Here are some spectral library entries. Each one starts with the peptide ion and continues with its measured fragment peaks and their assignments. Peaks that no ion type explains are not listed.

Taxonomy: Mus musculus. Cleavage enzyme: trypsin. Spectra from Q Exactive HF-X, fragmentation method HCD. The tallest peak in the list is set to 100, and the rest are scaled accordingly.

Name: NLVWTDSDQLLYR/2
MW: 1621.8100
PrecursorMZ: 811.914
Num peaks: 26
101.071 5 Q immonium
136.076 24 Y immonium
159.092 32 W immonium
175.119 13 y1
200.140 88 a2
228.135 96 b2
258.162 6 int(VW-CO)
286.156 11 int(VW)
299.207 7 a3
309.192 7 b3-H2O
310.175 9 b3-NH3
327.203 86 b3
338.183 14 y2
451.267 10 y3
513.285 7 b4
564.351 5 y4
640.305 31 y10-NH3²⁺
692.411 22 y5
807.439 4 y6
894.469 25 y7
1009.495 32 y8
1110.544 63 y9
1278.624 5 y10-H2O
1279.591 5 y10-NH3
1296.624 100 y10
1395.691 23 y11
Match confidence: 99%

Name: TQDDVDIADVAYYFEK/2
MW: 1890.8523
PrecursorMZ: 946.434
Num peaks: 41
101.071 10 Q immonium
120.081 10 F immonium
129.103 17 y1-H2O
136.076 11 Y immonium
147.113 15 y1
201.124 5 int(DI-CO)
202.119 7 a2
212.102 12 b2-H2O
215.103 5 int(DV)
229.120 6 int(DI)
230.114 100 b2
244.093 10 int(QD)
258.145 11 y2-H2O
276.156 12 y2
286.141 6 int(ADV)
327.132 6 b3-H2O
330.128 11 int(DDV)
345.141 28 b3
359.120 10 int(QDD)
423.225 34 y3
442.162 10 b4-H2O
443.144 11 b4-NH3
445.158 17 int(DDVD)
458.187 5 int(QDDV)
460.168 54 b4
531.242 16 a5
541.228 12 b5-H2O
559.235 15 b5
586.288 47 y4
656.255 10 b6-H2O
674.263 25 b6
749.349 36 y5
769.340 6 b7-H2O
820.388 41 y6
919.456 24 y7
1034.483 34 y8
1105.520 75 y9
1218.611 26 y10
1333.632 60 y11
1432.702 13 y12
1662.762 19 y14
Match confidence: 99%

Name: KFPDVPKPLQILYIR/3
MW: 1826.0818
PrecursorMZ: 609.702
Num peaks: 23
101.071 8 Q immonium
101.108 6 a1
120.081 53 F immonium
136.076 10 Y immonium
175.119 22 y1
258.161 8 b2-H2O
259.144 5 b2-NH3
276.171 26 b2
312.156 21 int(PDV)
451.266 6 y3
508.321 13 y8²⁺
517.982 11 y13³⁺
518.316 12 y13³⁺ 13C
564.352 14 y4
620.892 32 y10²⁺
670.429 20 y11²⁺
677.443 12 y5
728.436 10 int(PLQILY)
776.468 100 y13²⁺
805.495 15 y6
850.000 14 y14²⁺
1015.635 48 y8
1240.784 27 y10
Match confidence: 99%